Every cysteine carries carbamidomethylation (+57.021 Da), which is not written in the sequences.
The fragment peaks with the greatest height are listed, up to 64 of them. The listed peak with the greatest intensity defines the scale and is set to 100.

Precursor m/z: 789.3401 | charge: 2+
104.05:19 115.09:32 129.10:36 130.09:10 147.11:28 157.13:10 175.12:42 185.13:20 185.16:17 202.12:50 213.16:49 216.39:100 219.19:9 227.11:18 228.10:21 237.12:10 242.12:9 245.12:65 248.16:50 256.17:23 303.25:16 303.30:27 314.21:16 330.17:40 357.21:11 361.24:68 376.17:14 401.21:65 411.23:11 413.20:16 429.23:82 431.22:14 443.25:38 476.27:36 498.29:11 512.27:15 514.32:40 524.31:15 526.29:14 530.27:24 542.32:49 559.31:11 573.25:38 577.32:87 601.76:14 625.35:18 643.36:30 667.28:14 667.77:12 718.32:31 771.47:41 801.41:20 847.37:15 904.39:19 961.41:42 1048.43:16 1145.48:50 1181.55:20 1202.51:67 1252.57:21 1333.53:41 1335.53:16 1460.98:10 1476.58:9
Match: SR(cit)MGPSGGEGMEPER [0.90]
Modifications: citrullination on R2 | Elemental formula: C61H100N20O25S2 | Backbone bonds with an ion: 10 of 14 | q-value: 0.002
Labelled peaks: imm(M) (104.05), y1 (175.12), b2-H2O (227.11), b2-NH3 (228.10), GPS internal (242.12), b2 (245.12), b3 (376.17), y3 (401.21), y11^2 (573.25), y12^2 (601.76), y13^2 (667.28), y6 (718.32), y7 (847.37), y8 (904.39), y9 (961.41), b11 (1048.43), y11 (1145.48), y12 (1202.51), y13 (1333.53)

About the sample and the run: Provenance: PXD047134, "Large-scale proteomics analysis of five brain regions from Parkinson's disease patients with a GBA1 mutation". Sample source (organism): Homo sapiens. Conditions of this sample: material: brain tissue; clinical group: control. Protease for the digest: trypsin. Instrument: Q Exactive HF (fragmentation by HCD).